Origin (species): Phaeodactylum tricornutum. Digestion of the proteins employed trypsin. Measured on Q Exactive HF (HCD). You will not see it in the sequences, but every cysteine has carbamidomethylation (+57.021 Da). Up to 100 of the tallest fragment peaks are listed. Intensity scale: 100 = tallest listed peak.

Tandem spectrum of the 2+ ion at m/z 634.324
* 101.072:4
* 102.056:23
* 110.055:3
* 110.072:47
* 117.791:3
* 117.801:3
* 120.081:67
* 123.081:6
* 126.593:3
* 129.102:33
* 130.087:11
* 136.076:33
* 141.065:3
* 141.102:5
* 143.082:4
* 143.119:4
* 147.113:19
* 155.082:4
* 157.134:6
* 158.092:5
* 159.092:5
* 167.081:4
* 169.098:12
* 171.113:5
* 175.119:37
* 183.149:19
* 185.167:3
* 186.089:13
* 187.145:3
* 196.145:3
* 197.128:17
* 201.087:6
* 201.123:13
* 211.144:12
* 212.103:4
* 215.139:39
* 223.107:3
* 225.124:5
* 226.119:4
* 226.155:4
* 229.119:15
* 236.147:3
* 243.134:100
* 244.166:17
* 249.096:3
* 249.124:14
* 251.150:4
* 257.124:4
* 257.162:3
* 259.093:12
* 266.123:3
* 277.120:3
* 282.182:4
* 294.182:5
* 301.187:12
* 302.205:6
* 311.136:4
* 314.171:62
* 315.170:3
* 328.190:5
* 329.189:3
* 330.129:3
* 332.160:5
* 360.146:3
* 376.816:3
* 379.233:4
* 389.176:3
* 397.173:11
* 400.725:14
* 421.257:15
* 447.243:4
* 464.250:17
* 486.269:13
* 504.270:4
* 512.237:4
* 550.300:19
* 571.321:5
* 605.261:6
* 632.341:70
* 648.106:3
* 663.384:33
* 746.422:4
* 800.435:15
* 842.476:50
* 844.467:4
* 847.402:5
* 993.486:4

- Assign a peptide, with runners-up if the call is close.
  [-17.0265]-QLDGAHLEFVR (99%)

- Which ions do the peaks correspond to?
  101.072,imm. Q
102.056,imm. E
110.072,imm. H
120.081,imm. F
158.092,y1-NH3
175.119,y1
197.128,a2
225.124,b2
257.162,y2-NH3
266.123,internal-GAH
397.173,b4
400.725,y6²⁺
421.257,y3
550.300,y4
663.384,y5
800.435,y6
847.402,b8
Likely also present: LEALPLPAYGPK [z=2] - y1 147.113, b2 243.134, y2 244.166, y3 301.187, b3 314.171, y4 464.250, y6 632.341, y8 842.476